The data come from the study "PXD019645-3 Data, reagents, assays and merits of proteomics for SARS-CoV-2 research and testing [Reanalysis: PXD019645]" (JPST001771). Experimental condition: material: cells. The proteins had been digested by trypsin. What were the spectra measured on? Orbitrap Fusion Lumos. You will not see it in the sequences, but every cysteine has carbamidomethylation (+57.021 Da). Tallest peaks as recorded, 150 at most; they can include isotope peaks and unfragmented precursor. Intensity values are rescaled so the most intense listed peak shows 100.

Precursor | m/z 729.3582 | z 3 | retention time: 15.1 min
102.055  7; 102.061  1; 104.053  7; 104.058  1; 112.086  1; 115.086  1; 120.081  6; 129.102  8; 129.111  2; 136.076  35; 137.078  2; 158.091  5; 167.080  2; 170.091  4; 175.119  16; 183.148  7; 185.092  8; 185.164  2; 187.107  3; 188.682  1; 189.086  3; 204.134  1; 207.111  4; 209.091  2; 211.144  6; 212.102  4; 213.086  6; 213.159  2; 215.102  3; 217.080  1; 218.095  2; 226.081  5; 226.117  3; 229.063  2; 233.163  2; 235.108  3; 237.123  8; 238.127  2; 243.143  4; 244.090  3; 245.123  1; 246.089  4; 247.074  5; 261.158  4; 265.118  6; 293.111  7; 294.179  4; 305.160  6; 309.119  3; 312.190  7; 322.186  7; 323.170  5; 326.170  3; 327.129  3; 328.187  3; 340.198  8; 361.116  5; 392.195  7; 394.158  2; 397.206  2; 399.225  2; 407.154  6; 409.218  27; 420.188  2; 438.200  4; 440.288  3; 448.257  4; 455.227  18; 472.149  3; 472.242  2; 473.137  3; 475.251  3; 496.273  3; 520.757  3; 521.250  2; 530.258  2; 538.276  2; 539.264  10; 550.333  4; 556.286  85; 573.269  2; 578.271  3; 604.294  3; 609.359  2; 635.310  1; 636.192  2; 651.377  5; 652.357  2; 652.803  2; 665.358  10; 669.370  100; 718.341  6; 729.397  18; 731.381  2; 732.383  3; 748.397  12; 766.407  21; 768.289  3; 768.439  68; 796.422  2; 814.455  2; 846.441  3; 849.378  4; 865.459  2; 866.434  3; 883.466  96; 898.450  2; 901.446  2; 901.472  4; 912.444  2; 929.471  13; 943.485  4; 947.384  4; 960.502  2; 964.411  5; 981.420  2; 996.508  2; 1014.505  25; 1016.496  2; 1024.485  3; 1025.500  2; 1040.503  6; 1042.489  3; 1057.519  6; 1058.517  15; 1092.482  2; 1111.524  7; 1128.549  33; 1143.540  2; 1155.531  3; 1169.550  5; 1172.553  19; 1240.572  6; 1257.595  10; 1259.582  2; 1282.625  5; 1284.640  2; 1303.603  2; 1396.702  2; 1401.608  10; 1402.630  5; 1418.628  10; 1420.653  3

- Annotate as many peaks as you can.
  m/z 102.055: immonium E
m/z 104.053: immonium M
m/z 112.086: immonium R-NH3
m/z 120.081: immonium F
m/z 136.076: immonium Y
m/z 137.078: immonium Y+i
m/z 158.091: y1-NH3
m/z 175.119: y1
m/z 183.148: int PL-CO
m/z 185.092: a2
m/z 185.164: int VL-CO
m/z 187.107: int DV-CO
m/z 207.111: int FS-CO
m/z 211.144: int PL
m/z 212.102: int PN
m/z 213.086: b2
m/z 213.159: int VL
m/z 215.102: int DV
m/z 218.095: int NM-CO
m/z 226.081: int EN-H2O
m/z 233.163: int LF-CO
m/z 235.108: int FS
m/z 237.123: int TY-CO
m/z 238.127: int TY-CO+i
m/z 243.143: int NK
m/z 244.090: int EN
m/z 246.089: int NM
m/z 247.074: int MD
m/z 261.158: int LF
m/z 265.118: int TY
m/z 293.111: int YE
m/z 294.179: int PLT-H2O
m/z 305.160: y2-NH3
m/z 309.119: b3-H2O
m/z 312.190: int PLT
m/z 322.186: y2
m/z 327.129: b3
m/z 328.187: int DVL
m/z 340.198: int PNK
m/z 361.116: int NMD
m/z 392.195: y3-NH3
m/z 394.158: int TYE
m/z 407.154: int YEN
m/z 409.218: y3
m/z 438.200: b4-NH3
m/z 440.288: int KPLT
m/z 455.227: b4
m/z 475.251: int PLTY
m/z 520.757: b9-H2O^2
m/z 521.250: b9-NH3^2
m/z 538.276: y4-H2O
m/z 539.264: y4-NH3
m/z 550.333: int PNKPL
m/z 556.286: y4
m/z 578.271: b10-NH3^2
m/z 604.294: int PLTYE
m/z 651.377: int PNKPLT
m/z 665.358: b6
m/z 669.370: y5
m/z 718.341: int PLTYEN
m/z 748.397: b7-H2O
m/z 766.407: b7
m/z 768.439: y6
m/z 865.459: y7-H2O
m/z 883.466: y7
m/z 901.472: a8
m/z 912.444: b8-NH3
m/z 929.471: b8
m/z 1014.505: y8
m/z 1040.503: b9-H2O
m/z 1058.517: b9
m/z 1111.524: y9-NH3
m/z 1128.549: y9
m/z 1155.531: b10-NH3
m/z 1172.553: b10
m/z 1240.572: y10-NH3
m/z 1257.595: y10
m/z 1303.603: b11
m/z 1401.608: b12-NH3
m/z 1418.628: b12
m/z 1420.653: y11

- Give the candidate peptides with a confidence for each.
  DPNKPLTYENMDVLFSFR (confident, 99%)

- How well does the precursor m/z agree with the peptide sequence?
  From the calculated m/z, 729.3577, an error of +0.6 ppm follows.

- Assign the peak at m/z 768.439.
  The ion y6 accounts for m/z 768.439: the last 6 residues (VLFSFR), charge 1+.

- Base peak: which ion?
  m/z 669.370: y5, the last 5 residues (LFSFR), charge 1+.

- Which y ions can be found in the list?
  y1, y2, y3, y4, y5, y6, y7, y8, y9, y10 and y11.